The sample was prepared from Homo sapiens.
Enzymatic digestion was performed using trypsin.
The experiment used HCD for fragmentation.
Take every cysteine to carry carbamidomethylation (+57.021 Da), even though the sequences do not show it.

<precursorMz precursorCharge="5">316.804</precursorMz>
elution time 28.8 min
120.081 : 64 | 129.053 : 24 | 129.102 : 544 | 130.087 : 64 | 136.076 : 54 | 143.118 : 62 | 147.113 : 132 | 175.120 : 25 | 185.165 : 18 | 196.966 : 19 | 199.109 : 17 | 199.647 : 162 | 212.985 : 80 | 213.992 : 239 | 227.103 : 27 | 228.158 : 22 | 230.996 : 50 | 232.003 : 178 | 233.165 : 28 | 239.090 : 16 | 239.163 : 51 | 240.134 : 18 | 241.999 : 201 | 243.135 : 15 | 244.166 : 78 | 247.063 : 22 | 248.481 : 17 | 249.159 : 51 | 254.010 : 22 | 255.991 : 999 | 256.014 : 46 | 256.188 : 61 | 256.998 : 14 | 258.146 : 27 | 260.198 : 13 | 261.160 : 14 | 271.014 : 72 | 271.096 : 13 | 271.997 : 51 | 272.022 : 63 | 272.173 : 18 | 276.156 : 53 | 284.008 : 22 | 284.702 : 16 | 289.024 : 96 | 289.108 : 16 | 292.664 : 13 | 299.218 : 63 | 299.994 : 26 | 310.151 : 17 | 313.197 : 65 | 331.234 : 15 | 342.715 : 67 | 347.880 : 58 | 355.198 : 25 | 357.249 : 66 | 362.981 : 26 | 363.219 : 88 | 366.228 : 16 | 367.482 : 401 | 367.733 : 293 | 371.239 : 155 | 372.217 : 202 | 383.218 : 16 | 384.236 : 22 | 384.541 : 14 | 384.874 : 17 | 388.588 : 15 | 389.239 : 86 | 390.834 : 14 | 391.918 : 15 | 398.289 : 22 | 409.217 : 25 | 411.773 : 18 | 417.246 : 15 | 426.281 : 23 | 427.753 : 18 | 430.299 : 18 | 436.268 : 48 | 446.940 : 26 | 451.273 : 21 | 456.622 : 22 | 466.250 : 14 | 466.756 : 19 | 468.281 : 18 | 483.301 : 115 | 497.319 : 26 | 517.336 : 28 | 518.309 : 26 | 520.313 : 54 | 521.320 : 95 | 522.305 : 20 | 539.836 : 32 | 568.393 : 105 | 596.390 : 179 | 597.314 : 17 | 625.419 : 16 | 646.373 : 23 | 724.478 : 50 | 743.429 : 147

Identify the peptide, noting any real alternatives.
LVRGLGLKPEKLEK 0.99

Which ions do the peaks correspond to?
129.102 → y1-H2O
372.217 → y6(2+)
596.390 → b6
743.429 → y6
147.113 → y1
568.393 → a6
521.320 → y9(2+)
363.219 → y6-H2O(2+)
389.239 → y3
313.197 → parent-H2O(5+)
130.087 → y1-NH3
347.880 → y9(3+)
276.156 → y2
436.268 → y7(2+)
517.336 → y4
258.146 → y2-H2O
355.198 → internal-KPE
646.373 → y5
426.281 → b4
384.236 → internal-RGLG
398.289 → a4
456.622 → y12(3+)
185.165 → a2
468.281 → internal-LKPE
427.753 → y7-NH3(2+)
248.481 → y6(3+)